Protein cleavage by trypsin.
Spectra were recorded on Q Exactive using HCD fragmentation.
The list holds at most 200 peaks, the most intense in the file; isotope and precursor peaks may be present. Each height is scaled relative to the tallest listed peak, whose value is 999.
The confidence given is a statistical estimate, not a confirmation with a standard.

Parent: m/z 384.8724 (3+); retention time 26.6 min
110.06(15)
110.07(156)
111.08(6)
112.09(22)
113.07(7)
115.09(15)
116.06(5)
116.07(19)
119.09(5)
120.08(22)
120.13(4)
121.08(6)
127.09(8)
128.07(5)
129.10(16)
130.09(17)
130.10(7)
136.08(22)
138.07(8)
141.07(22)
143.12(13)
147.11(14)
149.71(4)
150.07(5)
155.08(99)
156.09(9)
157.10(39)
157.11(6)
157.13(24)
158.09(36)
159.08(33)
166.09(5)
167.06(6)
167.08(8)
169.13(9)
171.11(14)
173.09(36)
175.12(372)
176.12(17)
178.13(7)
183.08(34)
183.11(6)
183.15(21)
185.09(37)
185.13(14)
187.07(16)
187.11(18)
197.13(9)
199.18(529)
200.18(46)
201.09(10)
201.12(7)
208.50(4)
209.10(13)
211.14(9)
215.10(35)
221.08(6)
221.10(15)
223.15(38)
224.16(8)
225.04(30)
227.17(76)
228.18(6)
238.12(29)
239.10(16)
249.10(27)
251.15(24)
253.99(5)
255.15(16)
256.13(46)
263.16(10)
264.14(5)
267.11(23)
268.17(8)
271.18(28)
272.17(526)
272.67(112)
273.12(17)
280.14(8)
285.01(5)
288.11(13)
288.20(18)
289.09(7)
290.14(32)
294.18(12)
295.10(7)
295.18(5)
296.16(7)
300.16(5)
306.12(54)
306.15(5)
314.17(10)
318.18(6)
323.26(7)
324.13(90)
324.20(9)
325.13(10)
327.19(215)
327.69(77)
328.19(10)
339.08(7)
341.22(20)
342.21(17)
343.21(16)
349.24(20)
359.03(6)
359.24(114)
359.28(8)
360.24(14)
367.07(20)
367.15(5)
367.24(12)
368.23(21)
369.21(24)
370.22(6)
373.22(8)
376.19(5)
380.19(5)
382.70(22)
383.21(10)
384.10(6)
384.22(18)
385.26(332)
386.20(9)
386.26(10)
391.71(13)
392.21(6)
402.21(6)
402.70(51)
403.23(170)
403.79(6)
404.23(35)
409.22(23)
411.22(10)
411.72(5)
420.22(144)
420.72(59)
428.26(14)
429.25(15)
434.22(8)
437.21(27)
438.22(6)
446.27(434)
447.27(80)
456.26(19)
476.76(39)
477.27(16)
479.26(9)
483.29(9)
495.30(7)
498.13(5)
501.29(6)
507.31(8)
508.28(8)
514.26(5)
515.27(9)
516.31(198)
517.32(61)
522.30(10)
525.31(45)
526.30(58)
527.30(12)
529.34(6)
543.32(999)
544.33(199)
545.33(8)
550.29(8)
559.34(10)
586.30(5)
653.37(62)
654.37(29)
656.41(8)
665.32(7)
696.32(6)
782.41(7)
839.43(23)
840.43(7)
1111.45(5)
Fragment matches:
175.12	y1 +R
290.14	y2 +D
403.23	y3 +L
516.31	y4 +I
653.37	y5 +H
327.19	y5++
782.41	y6 +E
391.71	y6++
839.43	y7 +G
420.22	y7++
476.76	y8++ +L
201.09	b2 +EA
314.17	b3 +L
158.09	y1-NH3
273.12	y2-NH3
318.18	y5-H2O++
382.70	y6-H2O++
183.08	b2-H2O
296.16	b3-H2O
173.09	a2
300.16	int. LGE
306.12	int. GEH-H2O
324.13	int. GEH
380.19	int. EHI
437.21	int. LGEH
479.26	int. HILD
110.07	H immonium
112.09	R-NH3 immonium
111.08	H immonium M+1
176.12	y1 M+1
325.13	int. GEH M+1
327.69	y5++ M+1
328.19	y5++ M+2
383.21	y6-H2O++ M+1
392.21	y6++ M+1
404.23	y3 M+1
420.72	y7++ M+1
477.27	y8++ M+1
517.32	y4 M+1
654.37	y5 M+1
840.43	y7 M+1
First choice: EALGEHILDR [0.99]
Modified residues: none
Error: +1.6 ppm
Backbone bonds with an ion: 8 of 9
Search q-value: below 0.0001
Measured neutral mass: 1151.595 Da
Residues the ladder does not order: E1-A2